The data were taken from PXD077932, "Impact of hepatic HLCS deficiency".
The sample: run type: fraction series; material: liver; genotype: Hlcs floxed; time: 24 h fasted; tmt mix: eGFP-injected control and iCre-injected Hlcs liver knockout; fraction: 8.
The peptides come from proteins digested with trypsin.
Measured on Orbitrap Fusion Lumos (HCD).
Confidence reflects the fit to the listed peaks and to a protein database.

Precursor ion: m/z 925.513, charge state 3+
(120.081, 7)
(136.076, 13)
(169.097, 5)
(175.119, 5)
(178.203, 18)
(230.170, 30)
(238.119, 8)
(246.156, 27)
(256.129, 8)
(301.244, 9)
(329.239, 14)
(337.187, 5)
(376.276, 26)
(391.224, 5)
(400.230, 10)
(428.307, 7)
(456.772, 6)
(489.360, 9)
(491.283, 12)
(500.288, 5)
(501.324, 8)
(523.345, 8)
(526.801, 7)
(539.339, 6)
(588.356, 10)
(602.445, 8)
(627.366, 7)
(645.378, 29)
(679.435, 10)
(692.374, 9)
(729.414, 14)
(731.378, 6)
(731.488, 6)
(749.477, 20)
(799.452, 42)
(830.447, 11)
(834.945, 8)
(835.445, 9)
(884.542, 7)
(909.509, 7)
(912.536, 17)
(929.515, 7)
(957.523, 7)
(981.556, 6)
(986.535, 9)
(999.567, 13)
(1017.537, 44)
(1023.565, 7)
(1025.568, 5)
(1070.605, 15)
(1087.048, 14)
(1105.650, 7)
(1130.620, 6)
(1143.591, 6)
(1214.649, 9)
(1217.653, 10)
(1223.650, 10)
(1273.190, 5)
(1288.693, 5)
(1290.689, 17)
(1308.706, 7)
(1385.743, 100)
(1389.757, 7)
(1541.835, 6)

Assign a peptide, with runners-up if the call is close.
  (+229.16)-VTASGPGLSAYGVPASLPVEFAIDAR: 0.90

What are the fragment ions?
m/z 120.081: Imm-F
m/z 136.076: Imm-Y
m/z 169.097: int(PA)
m/z 175.119: y1
m/z 230.170: cleaved tag
m/z 238.119: int(PAS-H2O)
m/z 246.156: y2
m/z 256.129: int(PAS)
m/z 301.244: a1
m/z 329.239: b1
m/z 501.324: b3
m/z 588.356: b4
m/z 627.366: b5-H2O
m/z 645.378: b5
m/z 692.374: y6
m/z 799.452: b7
m/z 884.542: a8
m/z 912.536: b8
m/z 981.556: b9-H2O
m/z 999.567: b9
m/z 1017.537: y9
m/z 1070.605: b10
m/z 1130.620: y10
m/z 1217.653: y11
m/z 1288.693: y12
m/z 1290.689: b12
m/z 1385.743: y13
m/z 1389.757: b13
m/z 1541.835: y15

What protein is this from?
Filamin-B (Flnb, Q80X90), residues 1520 to 1545.